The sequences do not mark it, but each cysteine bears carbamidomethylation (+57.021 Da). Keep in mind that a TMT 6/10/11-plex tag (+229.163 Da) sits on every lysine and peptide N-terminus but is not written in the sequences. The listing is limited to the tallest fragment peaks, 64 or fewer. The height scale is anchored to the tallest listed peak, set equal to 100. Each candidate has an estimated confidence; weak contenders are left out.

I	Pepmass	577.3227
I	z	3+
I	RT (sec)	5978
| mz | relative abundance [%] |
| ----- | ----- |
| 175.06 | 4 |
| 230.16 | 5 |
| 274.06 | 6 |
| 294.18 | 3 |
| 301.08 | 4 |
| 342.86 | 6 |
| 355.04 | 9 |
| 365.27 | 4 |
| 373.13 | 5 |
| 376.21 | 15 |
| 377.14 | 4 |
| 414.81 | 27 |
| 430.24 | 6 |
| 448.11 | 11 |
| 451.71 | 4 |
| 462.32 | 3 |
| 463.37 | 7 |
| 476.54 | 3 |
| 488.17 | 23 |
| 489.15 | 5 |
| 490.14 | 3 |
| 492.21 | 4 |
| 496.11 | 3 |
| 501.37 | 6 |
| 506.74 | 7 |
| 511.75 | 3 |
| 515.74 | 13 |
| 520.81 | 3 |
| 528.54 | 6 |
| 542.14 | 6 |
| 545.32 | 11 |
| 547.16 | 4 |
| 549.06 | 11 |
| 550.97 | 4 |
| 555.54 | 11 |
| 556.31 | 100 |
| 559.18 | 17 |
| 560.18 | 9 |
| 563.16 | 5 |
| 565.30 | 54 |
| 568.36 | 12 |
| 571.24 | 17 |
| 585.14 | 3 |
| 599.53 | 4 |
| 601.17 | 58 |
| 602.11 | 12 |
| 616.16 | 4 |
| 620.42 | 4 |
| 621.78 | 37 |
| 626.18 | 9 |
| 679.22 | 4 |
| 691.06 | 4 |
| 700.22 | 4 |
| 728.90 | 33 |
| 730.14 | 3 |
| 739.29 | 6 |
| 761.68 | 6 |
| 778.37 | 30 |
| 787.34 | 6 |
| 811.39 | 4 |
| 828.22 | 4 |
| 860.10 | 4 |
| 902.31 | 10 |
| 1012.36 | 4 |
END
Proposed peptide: EGAELVDSVLDVVR
Confidence: very strong
Calculated mass: 1728.9461 Da
Bonds covered: 10 of 13
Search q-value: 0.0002
Neutral mass: 1728.946 Da
Residues the ladder does not order: E1-E4
What each peak is:
* 175.06 = y1
* 274.06 = y2
* 301.08 = y5++
* 355.04 = y3-H2O
* 373.13 = y3
* 414.81 = b6++
* 451.71 = y8++
* 488.17 = y4
* 489.15 = y4 isotope
* 501.37 = y9++
* 515.74 = b8++
* 556.31 = b9-H2O++
* 565.30 = b9++
* 571.24 = p-H2O+++
* 601.17 = y5
* 602.11 = y5 isotope
* 616.16 = b4
* 621.78 = b10++
* 679.22 = b11++
* 700.22 = y6
* 728.90 = b12++
* 778.37 = b13++
* 787.34 = y7
* 828.22 = b6
* 902.31 = y8
* 1012.36 = b8-H2O

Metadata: The sample under study is from Mus musculus. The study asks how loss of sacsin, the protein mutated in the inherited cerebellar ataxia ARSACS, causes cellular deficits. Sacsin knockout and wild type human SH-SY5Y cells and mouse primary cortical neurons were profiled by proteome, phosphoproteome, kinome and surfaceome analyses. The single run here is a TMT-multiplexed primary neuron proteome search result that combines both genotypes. The protease used was trypsin. Precursor fragmentation: CID. Fragments were measured at unit resolution, so match them within 0.5 m/z.